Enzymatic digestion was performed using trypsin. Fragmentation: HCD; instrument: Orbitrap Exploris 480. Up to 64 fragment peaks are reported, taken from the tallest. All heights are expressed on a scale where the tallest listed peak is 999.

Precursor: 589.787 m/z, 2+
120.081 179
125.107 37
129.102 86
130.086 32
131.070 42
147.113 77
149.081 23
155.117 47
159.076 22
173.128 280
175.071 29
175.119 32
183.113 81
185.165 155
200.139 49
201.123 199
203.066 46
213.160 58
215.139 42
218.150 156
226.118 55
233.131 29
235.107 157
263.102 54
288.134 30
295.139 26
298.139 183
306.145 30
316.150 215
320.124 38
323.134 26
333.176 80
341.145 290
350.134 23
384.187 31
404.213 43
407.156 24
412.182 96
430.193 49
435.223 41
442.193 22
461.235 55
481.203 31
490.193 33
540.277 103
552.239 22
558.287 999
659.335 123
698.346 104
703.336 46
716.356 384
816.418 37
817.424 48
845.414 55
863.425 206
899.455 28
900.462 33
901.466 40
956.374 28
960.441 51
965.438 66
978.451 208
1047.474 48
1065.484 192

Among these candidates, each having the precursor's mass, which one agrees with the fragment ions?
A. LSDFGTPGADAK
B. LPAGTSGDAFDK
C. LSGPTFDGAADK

Choice A (LSDFGTPGADAK). Totals of matched b and y ions: 13 for A, 2 for B and 7 for C.

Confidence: almost certain, 99%
Peak labels: 120.08 (F immonium) | 129.10 (y1-H2O) | 130.09 (y1-NH3) | 147.11 (y1) | 159.08 (int. GT) | 173.13 (a2) | 175.07 (int. SD-CO) | 183.11 (b2-H2O) | 200.14 (y2-H2O) | 201.12 (b2) | 203.07 (int. SD) | 218.15 (y2) | 226.12 (int. PGA) | 235.11 (int. DF-CO) | 263.10 (int. DF) | 288.13 (int. FGT-H2O) | 298.14 (b3-H2O) | 306.15 (int. FGT) | 316.15 (b3) | 320.12 (int. DFG) | 333.18 (y3) | 341.15 (int. PGAD) | 350.13 (int. SDF) | 404.21 (y4) | 407.16 (int. SDFG) | 412.18 (int. PGADA) | 461.24 (y5) | 540.28 (y6-H2O) | 558.29 (y6) | 659.34 (y7) | 698.35 (y8-H2O) | 716.36 (y8) | 845.41 (y9-H2O) | 863.43 (y9) | 960.44 (y10-H2O) | 978.45 (y10) | 1047.47 (y11-H2O) | 1065.48 (y11)